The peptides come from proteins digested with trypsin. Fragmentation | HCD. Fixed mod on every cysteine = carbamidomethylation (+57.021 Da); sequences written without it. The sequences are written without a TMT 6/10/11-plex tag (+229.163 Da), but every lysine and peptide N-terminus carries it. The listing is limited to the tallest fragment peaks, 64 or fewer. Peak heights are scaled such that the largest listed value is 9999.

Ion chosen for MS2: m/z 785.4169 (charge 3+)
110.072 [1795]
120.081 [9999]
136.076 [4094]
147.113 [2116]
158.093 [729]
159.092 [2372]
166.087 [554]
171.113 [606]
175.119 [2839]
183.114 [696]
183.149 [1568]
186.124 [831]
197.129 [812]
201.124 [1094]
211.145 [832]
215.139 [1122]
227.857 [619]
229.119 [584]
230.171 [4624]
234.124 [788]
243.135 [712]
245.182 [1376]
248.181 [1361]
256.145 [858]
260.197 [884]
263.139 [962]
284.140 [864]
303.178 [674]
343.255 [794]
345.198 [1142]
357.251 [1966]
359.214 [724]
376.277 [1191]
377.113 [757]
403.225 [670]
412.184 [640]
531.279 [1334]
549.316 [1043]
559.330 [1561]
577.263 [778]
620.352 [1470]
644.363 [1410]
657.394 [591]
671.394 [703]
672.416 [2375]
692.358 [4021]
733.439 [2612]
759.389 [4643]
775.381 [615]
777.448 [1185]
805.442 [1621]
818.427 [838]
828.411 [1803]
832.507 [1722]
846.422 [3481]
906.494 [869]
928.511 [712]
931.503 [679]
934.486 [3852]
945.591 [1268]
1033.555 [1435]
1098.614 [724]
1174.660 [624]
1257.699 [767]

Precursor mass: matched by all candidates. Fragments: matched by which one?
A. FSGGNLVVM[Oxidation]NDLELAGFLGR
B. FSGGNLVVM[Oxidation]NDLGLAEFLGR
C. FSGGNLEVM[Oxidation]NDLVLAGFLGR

C; FSGGNLEVM[Oxidation]NDLVLAGFLGR. b and y ions matched: 6 for A, 4 for B and 11 for C.

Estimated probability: 99%
Ions assigned:
- 175.119: y1
- 549.316: y5
- 620.352: y6
- 733.439: y7
- 832.507: y8
- 945.591: y9
- 1174.660: y11
- 692.358: b5
- 805.442: b6
- 934.486: b7
- 1033.555: b8
- 158.093: y1-NH3
- 1257.699: y12-CH4SO
- 777.448: a6
- 906.494: a7
- 377.113: internal M[Oxidation]ND
- 120.081: immonium F
- 230.171: whole tag